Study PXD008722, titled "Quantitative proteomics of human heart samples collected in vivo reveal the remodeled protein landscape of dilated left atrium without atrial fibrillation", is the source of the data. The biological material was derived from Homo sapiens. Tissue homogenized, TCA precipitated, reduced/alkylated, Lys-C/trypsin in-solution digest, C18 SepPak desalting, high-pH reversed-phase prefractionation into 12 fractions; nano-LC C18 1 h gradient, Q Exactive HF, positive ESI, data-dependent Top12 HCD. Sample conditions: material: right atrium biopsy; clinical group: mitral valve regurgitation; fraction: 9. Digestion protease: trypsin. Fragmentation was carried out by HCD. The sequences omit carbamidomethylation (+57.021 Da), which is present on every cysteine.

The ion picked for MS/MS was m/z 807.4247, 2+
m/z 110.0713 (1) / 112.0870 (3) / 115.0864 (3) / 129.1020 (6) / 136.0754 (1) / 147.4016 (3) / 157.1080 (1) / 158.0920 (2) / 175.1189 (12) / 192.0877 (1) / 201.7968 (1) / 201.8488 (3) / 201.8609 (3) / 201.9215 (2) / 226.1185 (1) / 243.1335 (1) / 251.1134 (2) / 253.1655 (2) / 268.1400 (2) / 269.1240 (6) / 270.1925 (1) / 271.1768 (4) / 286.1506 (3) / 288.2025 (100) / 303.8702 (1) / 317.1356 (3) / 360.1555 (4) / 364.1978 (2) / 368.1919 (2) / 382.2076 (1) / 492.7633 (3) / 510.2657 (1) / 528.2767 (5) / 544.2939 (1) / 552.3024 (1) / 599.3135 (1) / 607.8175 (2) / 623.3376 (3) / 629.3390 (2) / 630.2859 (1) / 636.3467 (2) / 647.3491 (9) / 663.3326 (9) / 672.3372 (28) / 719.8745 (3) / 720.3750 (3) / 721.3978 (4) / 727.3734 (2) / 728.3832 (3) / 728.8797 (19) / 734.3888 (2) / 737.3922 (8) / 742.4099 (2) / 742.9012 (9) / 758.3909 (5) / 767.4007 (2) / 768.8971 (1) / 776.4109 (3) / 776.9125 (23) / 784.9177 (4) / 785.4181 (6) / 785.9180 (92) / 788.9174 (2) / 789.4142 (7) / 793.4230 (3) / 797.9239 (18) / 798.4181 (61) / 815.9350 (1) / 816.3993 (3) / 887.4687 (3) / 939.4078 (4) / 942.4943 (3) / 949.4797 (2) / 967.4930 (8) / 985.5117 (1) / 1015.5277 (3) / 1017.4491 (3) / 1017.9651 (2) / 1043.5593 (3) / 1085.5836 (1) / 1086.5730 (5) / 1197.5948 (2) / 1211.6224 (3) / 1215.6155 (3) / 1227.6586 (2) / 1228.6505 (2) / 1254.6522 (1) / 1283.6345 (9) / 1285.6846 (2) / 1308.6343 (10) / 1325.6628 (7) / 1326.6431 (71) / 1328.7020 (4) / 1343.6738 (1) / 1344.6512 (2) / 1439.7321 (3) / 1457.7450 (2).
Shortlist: not identified